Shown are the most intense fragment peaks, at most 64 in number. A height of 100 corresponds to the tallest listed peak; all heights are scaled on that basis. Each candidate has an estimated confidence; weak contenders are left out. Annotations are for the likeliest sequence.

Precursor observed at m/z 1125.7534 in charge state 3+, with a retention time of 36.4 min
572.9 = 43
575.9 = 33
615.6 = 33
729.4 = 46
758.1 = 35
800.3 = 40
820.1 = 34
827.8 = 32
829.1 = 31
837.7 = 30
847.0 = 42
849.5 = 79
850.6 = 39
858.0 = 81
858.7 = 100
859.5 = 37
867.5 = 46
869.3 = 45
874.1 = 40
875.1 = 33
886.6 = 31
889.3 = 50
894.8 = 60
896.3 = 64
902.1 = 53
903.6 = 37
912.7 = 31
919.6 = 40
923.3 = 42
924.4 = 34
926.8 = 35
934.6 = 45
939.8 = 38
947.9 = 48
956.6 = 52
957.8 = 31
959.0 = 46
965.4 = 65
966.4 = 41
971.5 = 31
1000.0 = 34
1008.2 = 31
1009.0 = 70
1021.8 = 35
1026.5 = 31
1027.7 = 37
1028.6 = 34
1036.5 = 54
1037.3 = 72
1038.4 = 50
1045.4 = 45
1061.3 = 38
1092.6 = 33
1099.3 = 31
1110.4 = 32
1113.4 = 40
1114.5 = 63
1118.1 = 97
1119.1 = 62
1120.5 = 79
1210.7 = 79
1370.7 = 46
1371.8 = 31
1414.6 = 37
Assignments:
mz,ion
965.4,y8
1037.3,y20++
1414.6,y26++
1113.4,b22++
966.4,y8 isotope
Putative peptide: TGSSQSSC[Carbamidomethyl]C[Carbamidomethyl]GQYGSGGSQSC[Carbamidomethyl]SN[Deamidated]GQHEYGSC[Carbamidomethyl]GR (75%) / TGSSQSSC[Carbamidomethyl]C[Carbamidomethyl]GQ[Deamidated]YGSGGSQSC[Carbamidomethyl]SNGQHEYGSC[Carbamidomethyl]GR (5%) / another sequence or form (20%)
Too few site-determining ions to place the modification firmly.
Precursor neutral mass: 3374.238 Da

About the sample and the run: The sample comes from Homo sapiens. Conditions of this sample: material: neuron-derived exosomes from blood plasma; extract: L1CAM immunocapture, S-trap tryptic digest. The sample was digested using trypsin. The instrument was Orbitrap Fusion, and the fragmentation method was HCD. Fragment m/z values are accurate only to about 0.5.